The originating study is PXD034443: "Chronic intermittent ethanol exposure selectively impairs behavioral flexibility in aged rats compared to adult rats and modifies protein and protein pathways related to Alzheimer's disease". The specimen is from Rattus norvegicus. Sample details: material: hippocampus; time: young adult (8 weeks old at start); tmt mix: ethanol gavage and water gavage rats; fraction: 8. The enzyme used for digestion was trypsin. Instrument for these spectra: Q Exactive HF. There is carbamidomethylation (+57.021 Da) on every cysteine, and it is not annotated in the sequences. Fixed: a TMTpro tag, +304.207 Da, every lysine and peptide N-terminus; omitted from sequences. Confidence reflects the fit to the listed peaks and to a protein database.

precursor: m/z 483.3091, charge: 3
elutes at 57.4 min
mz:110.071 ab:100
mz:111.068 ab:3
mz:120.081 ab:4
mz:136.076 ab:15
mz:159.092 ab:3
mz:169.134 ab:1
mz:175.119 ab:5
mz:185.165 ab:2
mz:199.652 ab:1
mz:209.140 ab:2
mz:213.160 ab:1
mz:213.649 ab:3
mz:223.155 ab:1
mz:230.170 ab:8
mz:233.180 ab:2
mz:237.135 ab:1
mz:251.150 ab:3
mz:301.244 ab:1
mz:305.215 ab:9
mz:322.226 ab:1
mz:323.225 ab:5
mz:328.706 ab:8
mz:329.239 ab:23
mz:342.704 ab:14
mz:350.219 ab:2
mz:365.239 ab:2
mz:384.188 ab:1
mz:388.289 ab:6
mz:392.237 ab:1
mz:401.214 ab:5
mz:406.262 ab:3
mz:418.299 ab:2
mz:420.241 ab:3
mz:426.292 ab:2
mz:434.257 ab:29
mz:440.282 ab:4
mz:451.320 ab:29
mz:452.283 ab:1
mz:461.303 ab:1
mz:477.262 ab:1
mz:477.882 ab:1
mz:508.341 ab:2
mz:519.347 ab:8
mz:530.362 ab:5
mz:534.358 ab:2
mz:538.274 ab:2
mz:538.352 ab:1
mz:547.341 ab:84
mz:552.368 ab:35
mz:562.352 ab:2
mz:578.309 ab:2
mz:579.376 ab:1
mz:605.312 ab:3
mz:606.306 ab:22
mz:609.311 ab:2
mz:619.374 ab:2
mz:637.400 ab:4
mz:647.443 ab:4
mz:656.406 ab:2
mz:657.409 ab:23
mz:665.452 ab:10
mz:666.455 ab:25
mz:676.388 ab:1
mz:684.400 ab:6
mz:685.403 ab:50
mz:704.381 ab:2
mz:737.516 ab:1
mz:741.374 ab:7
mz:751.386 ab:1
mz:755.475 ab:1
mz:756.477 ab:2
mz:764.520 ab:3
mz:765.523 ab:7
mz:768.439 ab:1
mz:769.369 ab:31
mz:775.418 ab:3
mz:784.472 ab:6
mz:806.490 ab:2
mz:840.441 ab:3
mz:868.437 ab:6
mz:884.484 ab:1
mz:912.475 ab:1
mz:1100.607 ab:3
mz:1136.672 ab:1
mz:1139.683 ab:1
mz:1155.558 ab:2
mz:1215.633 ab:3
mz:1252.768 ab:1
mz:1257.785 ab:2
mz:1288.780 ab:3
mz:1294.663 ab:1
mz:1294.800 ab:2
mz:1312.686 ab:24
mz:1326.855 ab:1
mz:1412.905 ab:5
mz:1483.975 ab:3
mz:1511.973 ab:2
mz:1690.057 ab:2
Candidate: ELHVLTK, confident
PTMs: only the fixed ones
Chemical formula: C54[13C]14H116N12[15N]4O17
Theoretical neutral mass: 1446.9055 Da
Precursor error: -0.1 ppm
Explained intensity: 47%
Bonds covered: 6 of 6
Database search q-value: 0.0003
Precursor neutral mass: 1446.905 Da
Annotation: 110.071 imm H, 185.165 internal-VL-CO, 209.140 internal-HV-CO, 213.160 internal-VL, 223.155 internal-LH-CO, 237.135 internal-HV, 251.150 internal-LH, 305.215 whole tag, 342.704 b3++, 350.219 internal-LHV, 392.237 b4++, 406.262 a1+, 434.257 b1+, 451.320 y1+, 519.347 a2+, 534.358 y2-H2O+, 547.341 b2+, 552.368 y2+, 647.443 y3-H2O+, 656.406 a3+, 665.452 y3+, 684.400 b3+, 764.520 y4+